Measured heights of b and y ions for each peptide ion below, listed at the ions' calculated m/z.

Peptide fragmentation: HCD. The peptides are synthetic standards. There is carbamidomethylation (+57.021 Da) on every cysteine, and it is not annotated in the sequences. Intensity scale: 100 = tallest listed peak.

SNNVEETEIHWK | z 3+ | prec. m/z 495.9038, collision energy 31
    147.113; 100 "y1+"
    202.082; 67 "b2+"
    235.629; 3 "y3++"
    292.171; 20 "y4++"
    316.125; 28 "b3+"
    333.192; 40 "y2+"
    356.692; 8 "y5++"
    407.216; 20 "y6++"
    415.194; 8 "b4+"
    470.251; 43 "y3+"
    471.738; 1 "y7++"
    536.259; 20 "y8++"
    583.335; 14 "y4+"
    585.793; 5 "y9++"
    642.815; 14 "y10++"
    699.836; 3 "y11++"
    712.378; 14 "y5+"
    774.326; 1 "b7+"
    813.425; 21 "y6+"
    942.468; 23 "y7+"
    1071.510; 28 "y8+"
    1170.579; 1 "y9+"

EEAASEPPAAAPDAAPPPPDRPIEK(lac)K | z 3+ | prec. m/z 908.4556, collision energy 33
    147.113; 6 "y1+"
    259.092; 18 "b2+"
    330.130; 20 "b3+"
    347.229; 4 "y2+"
    401.167; 6 "b4+"
    488.199; 6 "b5+"
    576.325; 10 "y9++"
    624.851; 8 "y10++"
    673.377; 37 "y11++"
    744.414; 4 "y13++"
    842.509; 8 "y6+"
    885.973; 5 "y16++"
    1005.536; 9 "y19++"
    1024.458; 4 "b11+"
    1054.063; 100 "y20++"
    1151.642; 17 "y9+"
    1162.100; 5 "y22++"
    1248.695; 18 "y10+"
    1345.747; 69 "y11+"
    1416.785; 7 "y12+"
    1487.822; 13 "y13+"
    1699.901; 25 "y15+"

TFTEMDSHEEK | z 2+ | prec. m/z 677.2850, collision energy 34
    147.113; 10 "y1+"
    249.123; 45 "b2+"
    276.155; 8 "y2+"
    350.171; 9 "b3+"
    405.198; 7 "y3+"
    438.182; 3 "y7++"
    479.214; 3 "b4+"
    502.703; 2 "y8++"
    542.257; 15 "y4+"
    553.227; 10 "y9++"
    626.761; 3 "y10++"
    629.289; 31 "y5+"
    744.316; 31 "y6+"
    875.356; 55 "y7+"
    949.372; 1 "b8+"
    1004.399; 37 "y8+"
    1078.415; 2 "b9+"
    1105.447; 100 "y9+"
    1207.457; 1 "b10+"
    1252.515; 3 "y10+"

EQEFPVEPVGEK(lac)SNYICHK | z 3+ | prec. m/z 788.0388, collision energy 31
    147.113; 23 "y1+"
    258.108; 39 "b2+"
    387.151; 45 "b3+"
    534.219; 2 "b4+"
    721.346; 3 "b12++"
    730.341; 100 "b6+"
    914.949; 1 "y15++"
    1055.504; 3 "b9+"
    1117.033; 9 "y18++"
    1241.568; 1 "b11+"
    1307.605; 2 "y10+"

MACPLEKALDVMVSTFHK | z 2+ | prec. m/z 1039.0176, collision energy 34
    147.113; 44 "y1+"
    284.172; 82 "y2+"
    431.240; 53 "y3+"
    532.288; 41 "y4+"
    619.320; 100 "y5+"
    718.388; 47 "y6+"
    849.429; 40 "y7+"
    948.497; 40 "y8+"
    1063.524; 51 "y9+"
    1176.608; 55 "y10+"
    1247.645; 75 "y11+"

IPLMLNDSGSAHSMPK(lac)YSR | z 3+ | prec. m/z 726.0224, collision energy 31
    175.119; 74 "y1+"
    211.144; 64 "b2+"
    324.228; 16 "b3+"
    361.695; 5 "y5++"
    425.214; 9 "y3+"
    427.215; 2 "y6++"
    455.269; 7 "b4+"
    568.353; 1 "b5+"
    574.779; 3 "y9++"
    618.806; 2 "b12++"
    625.330; 17 "y4+"
    646.806; 100 "y11++"
    690.322; 59 "y12++"
    722.383; 37 "y5+"
    797.423; 7 "b7+"
    804.857; 22 "y14++"
    853.424; 17 "y6+"
    861.399; 28 "y15++"
    884.455; 1 "b8+"
    926.919; 48 "y16++"
    940.456; 58 "y7+"
    941.476; 26 "b9+"
    983.461; 25 "y17++"
    1028.508; 7 "b10+"
    1031.988; 16 "y18++"
    1077.515; 9 "y8+"
    1148.552; 5 "y9+"
    1236.604; 3 "b12+"
    1454.677; 2 "b14+"
    1494.664; 5 "y13+"
    1721.791; 1 "y15+"

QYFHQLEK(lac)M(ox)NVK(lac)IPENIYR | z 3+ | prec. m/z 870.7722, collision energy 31
    175.119; 17 "y1+"
    292.129; 3 "b2+"
    338.182; 7 "y2+"
    396.206; 19 "y6++"
    409.203; 1 "b6++"
    439.198; 3 "b3+"
    451.266; 1 "y3+"
    452.748; 3 "y7++"
    552.806; 1 "y8++"
    573.783; 14 "b8++"
    576.257; 4 "b4+"
    647.300; 3 "b9++"
    694.352; 4 "y5+"
    704.315; 11 "b5+"
    704.322; 11 "b10++"
    753.856; 4 "b11++"
    791.405; 100 "y6+"
    817.399; 6 "b6+"
    853.914; 1 "b12++"
    897.459; 1 "y13++"
    904.489; 27 "y7+"
    946.442; 9 "b7+"
    1023.504; 1 "b15++"
    1080.525; 3 "b16++"
    1086.560; 1 "y16++"
    1104.605; 45 "y8+"
    1146.558; 3 "b8+"
    1203.673; 5 "y9+"
    1218.599; 1 "b18++"
    1293.593; 1 "b9+"
    1317.716; 4 "y10+"
    1506.705; 3 "b11+"
    1706.821; 1 "b12+"